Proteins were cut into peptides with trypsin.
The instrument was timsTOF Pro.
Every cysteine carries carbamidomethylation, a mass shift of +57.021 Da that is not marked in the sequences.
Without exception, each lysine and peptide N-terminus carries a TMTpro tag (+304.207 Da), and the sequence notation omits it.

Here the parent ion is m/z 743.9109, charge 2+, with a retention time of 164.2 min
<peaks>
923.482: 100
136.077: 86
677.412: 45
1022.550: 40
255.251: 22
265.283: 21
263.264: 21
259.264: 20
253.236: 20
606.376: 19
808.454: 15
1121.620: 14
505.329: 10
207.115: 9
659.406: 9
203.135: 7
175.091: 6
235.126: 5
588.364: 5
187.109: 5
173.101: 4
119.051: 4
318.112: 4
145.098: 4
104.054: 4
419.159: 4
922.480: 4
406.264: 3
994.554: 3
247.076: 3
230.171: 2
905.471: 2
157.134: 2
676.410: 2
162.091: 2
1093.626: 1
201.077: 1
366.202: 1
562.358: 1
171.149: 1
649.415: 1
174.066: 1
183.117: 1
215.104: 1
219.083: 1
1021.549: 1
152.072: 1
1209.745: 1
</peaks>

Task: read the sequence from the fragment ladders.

The precursor m/z of 743.9109 at charge 2+ translates to a neutral mass of 1485.807 Da.

For the b series, read from the N-terminus and start from a proton (1.007):
b1 406.264: +405.257 = T with the terminal +304.21
b2 505.329: +99.065 = V
b3 606.376: +101.047 = T
b4 677.412: +71.036 = A
b5 808.454: +131.042 = M
b6 923.482: +115.028 = D
b7 1022.550: +99.068 = V
b8 1121.620: +99.070 = V
The last b ion falls 347.18 short of MH+ minus water, which corresponds to a gap, not read here

Partial sequence: TVTAMDVV{347.18}.

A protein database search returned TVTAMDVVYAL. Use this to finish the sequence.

Gap 347.18 -> YAL (347.185)
The peptide's calculated mass is 1485.807 Da.

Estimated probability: 99%
Interpreted peaks: 923.482 b6, 136.077 Y immonium, 677.412 b4, 1022.550 b7, 606.376 b3, 808.454 b5, 1121.620 b8, 505.329 b2, 659.406 b4-H2O, 588.364 b3-H2O, 187.109 int. DV-CO, 318.112 int. AMD, 104.054 M immonium, 419.159 int. TAMD, 406.264 b1, 994.554 a7, 247.076 int. MD, 905.471 b6-H2O, 1093.626 a8, 366.202 y3, 649.415 a4, 215.104 int. DV